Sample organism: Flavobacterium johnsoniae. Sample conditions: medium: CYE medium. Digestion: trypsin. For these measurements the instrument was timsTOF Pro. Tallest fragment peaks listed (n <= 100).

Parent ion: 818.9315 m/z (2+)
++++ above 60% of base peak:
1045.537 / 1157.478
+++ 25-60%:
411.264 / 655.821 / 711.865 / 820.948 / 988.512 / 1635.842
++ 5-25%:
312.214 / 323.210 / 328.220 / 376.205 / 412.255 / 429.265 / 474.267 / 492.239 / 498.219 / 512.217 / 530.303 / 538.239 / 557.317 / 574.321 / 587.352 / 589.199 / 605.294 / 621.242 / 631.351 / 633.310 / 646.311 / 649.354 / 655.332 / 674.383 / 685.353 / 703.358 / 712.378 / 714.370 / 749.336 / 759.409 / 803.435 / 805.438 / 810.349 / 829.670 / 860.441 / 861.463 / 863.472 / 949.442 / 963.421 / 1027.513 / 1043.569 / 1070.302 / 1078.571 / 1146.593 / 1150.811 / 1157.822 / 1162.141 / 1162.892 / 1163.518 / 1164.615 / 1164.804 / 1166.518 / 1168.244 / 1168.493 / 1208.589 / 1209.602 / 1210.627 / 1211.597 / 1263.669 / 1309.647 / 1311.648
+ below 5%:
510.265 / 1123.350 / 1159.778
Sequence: TILTYGQGESLVAER
Confidence in the match: very high
PTMs: none
Chemical formula: C71H117N19O25
Calculated mass: 1635.8468 Da
Explained intensity: 38%
Bond coverage: 10 of 14
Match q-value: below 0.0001
Protein: CinA-like protein (Fjoh_4984, A5F9Y3)
Taxon: Flavobacterium johnsoniae
Stretches of unproven order: T1-I2, V12-R15
Assignments:
* 1045.537 = y10
* 988.512 = y9
* 411.264 = b4-H2O
* 711.865 = y13++
* 574.321 = b5-H2O
* 759.409 = b7-H2O
* 703.358 = y13-NH3++
* 1309.647 = y12
* 674.383 = y6
* 655.332 = y12++
* 328.220 = b3
* 803.435 = y7
* 429.265 = b4
* 587.352 = y5
* 646.311 = y12-H2O++
* 860.441 = y8
* 474.267 = y4
* 649.354 = b6
* 1027.513 = y10-H2O
* 1209.602 = y11 isotope
* 1208.589 = y11
* 631.351 = b6-H2O